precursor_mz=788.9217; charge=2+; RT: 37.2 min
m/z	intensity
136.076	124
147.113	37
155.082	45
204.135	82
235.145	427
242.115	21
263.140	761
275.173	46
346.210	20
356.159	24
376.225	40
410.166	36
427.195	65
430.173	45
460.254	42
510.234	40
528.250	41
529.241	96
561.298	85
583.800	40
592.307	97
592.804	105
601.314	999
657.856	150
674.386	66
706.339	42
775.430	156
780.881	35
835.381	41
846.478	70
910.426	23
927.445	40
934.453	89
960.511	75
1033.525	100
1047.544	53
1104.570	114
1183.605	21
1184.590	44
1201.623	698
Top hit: VYIPGSNATLTNAAGK [0.99]
Explained intensity: 87%; Backbone bonds with an ion: 14 of 15; Precursor neutral mass: 1575.829 Da
Peaks accounted for: 147.113 is y1 +K, 204.135 is y2 +G, 275.173 is y3 +A, 346.210 is y4 +A, 460.254 is y5 +N, 561.298 is y6 +T, 674.386 is y7 +L, 775.430 is y8 +T, 846.478 is y9 +A, 960.511 is y10 +N, 1047.544 is y11 +S, 1104.570 is y12 +G, 1201.623 is y13 +P, 601.314 is y13++, 657.856 is y14++ +I, 263.140 is b2 +VY, 376.225 is b3 +I, 1183.605 is y13-H2O, 1184.590 is y13-NH3, 592.307 is y13-H2O++, 592.804 is y13-NH3++, 235.145 is a2, 155.082 is int PG, 242.115 is int PGS, 356.159 is int PGSN, 427.195 is int PGSNA, 136.076 is immonium Y

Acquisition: This one is from Homo sapiens. MS/MS fragmentation: HCD.